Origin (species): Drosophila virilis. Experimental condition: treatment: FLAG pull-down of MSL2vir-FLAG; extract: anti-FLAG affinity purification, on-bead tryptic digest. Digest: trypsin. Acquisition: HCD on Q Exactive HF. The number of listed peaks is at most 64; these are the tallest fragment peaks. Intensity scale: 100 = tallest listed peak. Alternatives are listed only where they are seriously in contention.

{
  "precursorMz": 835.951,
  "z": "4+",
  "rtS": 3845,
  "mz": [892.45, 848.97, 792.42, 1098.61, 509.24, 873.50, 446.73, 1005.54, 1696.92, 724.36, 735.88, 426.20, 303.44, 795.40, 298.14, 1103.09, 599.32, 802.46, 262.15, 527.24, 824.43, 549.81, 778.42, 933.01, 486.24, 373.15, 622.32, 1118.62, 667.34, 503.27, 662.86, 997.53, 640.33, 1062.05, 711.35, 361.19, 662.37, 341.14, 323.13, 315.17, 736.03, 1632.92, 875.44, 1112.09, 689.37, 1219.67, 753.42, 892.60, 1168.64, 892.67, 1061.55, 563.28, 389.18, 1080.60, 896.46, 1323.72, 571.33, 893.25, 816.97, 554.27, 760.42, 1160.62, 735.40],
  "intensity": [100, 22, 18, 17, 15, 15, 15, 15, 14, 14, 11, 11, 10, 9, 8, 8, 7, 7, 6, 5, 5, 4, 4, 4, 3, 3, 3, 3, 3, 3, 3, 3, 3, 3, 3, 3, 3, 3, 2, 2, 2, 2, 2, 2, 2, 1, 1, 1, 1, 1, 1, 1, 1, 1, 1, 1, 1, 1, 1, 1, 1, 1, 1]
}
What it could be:
* ILTHSHIAPQPQM[+15.9949]LIPAEQTLLPAGYIESR - 99%
Modifications: oxidation on M13
Molecular formula: C150H242N40O44S
Monoisotopic mass: 3339.7649 Da
Matched intensity: 85%
Backbone bonds with an ion: 18 of 29
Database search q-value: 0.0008
Precursor neutral mass: 3339.775 Da
Stretches of unproven order: I1-H6, P9-Q10, P11-Q12, P16-A17, Y26-E28, S29-R30
Explained peaks:
262.15 y2+
298.14 int(PAE)
373.15 int(PQM[+15.9949])
389.18 int(PAGY)
426.20 int(PAEQ)
446.73 y8++
486.24 int(PQM[+15.9949]L)
503.27 y9++
527.24 int(PAEQT)
549.81 b10++
599.32 int(PQM[+15.9949]LI)
640.33 int(PAEQTL)
662.37 b12++
662.86 b12++ M+1
667.34 y5+
689.37 b6+
711.35 int(PQPQM[+15.9949]L)
724.36 y6+
735.88 b13++
792.42 b14++
795.40 y7+
802.46 b7+
848.97 b15++
873.50 b8+
892.45 y8+
933.01 b17++
997.53 b18++
1005.54 y9+
1061.55 b19++
1062.05 b19++ M+1
1080.60 b10-H2O+
1098.61 b10+
1103.09 b20-H2O++
1112.09 b20++
1118.62 y10+
1168.64 b21++
1219.67 y11+
1323.72 b12+
1632.92 b15-CH4SO+
1696.92 b15+